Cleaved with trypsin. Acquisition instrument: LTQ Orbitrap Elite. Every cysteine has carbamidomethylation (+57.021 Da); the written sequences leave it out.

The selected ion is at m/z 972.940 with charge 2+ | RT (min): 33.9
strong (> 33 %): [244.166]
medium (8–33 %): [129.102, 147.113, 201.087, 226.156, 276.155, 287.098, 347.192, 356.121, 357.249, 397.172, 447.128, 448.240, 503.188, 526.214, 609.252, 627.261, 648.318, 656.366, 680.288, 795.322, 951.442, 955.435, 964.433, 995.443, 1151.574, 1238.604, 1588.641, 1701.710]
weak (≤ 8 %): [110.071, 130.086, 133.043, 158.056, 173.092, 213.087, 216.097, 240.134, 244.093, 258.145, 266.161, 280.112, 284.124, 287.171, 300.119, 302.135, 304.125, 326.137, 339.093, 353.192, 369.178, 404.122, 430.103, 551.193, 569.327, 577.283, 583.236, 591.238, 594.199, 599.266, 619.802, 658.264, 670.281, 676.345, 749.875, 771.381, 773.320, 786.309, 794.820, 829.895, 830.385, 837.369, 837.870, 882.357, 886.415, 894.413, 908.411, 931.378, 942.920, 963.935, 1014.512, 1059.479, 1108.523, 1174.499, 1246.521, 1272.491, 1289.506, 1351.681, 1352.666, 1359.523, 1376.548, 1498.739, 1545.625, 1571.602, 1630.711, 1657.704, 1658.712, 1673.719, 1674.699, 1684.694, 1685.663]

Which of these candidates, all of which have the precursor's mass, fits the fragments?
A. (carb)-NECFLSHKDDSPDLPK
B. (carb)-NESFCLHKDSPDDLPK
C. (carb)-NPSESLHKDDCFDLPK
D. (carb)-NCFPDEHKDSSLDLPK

Option A. In terms of matched b and y ions, the counts are 29 for A, 17 for B, 8 for C and 8 for D.

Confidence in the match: strong
Labelled peaks: 110.071 -> imm. H; 129.102 -> y1-H2O; 130.086 -> y1-NH3; 133.043 -> imm. C(cam); 147.113 -> y1; 158.056 -> b1; 213.087 -> PD internal; 226.156 -> y2-H2O; 244.166 -> y2; 266.161 -> HK internal; 287.098 -> b2; 300.119 -> DSP internal; 353.192 -> SHK internal; 357.249 -> y3; 430.103 -> b3-NH3; 447.128 -> b3; 569.327 -> y5; 594.199 -> b4; 619.802 -> y11++; 656.366 -> y6; 676.345 -> y12++; 749.875 -> y13++; 771.381 -> y7; 786.309 -> b13-NH3++; 794.820 -> b13++; 795.322 -> b13++ isotope; 829.895 -> y14++; 886.415 -> y8; 894.413 -> y15++; 931.378 -> b7; 963.935 -> precursor-H2O++; 964.433 -> precursor-NH3++; 1014.512 -> y9; 1059.479 -> b8; 1151.574 -> y10; 1174.499 -> b9; 1238.604 -> y11; 1272.491 -> b10-NH3; 1289.506 -> b10; 1351.681 -> y12; 1359.523 -> b11-NH3; 1376.548 -> b11; 1498.739 -> y13; 1571.602 -> b13-NH3; 1588.641 -> b13; 1673.719 -> a14; 1684.694 -> b14-NH3; 1701.710 -> b14